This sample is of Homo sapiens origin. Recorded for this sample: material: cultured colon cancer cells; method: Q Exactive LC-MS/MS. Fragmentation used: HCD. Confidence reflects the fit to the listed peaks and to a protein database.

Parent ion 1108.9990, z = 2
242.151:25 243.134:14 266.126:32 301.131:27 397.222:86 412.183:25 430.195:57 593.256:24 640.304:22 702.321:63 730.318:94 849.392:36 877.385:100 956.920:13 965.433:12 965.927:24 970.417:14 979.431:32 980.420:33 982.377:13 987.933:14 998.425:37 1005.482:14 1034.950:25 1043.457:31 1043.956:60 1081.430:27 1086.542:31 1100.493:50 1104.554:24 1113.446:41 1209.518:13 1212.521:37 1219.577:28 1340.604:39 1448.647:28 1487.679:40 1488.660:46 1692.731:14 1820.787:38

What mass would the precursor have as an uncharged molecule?
Subtract 1.00728 from the m/z and multiply the result by 2: 2215.983 Da.

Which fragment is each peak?
397.222 (y3) | 640.304 (y5) | 998.425 (y8) | 1113.446 (y9) | 1212.521 (y10) | 1340.604 (y11) | 1487.679 (y12) | 430.195 (b4) | 593.256 (b5) | 730.318 (b6) | 877.385 (b7) | 1005.482 (b8) | 1104.554 (b9) | 1219.577 (b10) | 1448.647 (b12) | 1820.787 (b15) | 979.431 (b16++) | 1043.457 (b17++) | 242.151 (y2-H2O) | 243.134 (y2-NH3) | 980.420 (y8-H2O) | 412.183 (b4-H2O) | 1086.542 (b9-H2O) | 970.417 (b16-H2O++) | 1034.950 (b17-NH3++) | 702.321 (a6) | 849.392 (a7) | 1100.493 (precursor-NH3++) | 266.126 (int HQ) | 301.131 (int YH) | 1043.956 (b17++ isotope)

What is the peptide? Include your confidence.
ADKDYHFKVDNDENEHQL (firm, 99%)

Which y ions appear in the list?
y3, y5, y8, y9, y10, y11 and y12.

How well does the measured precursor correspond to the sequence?
From the calculated m/z, 1108.9958, an error of +2.9 ppm follows.

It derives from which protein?
Nucleophosmin (NPM1, P06748), residues 25 to 42.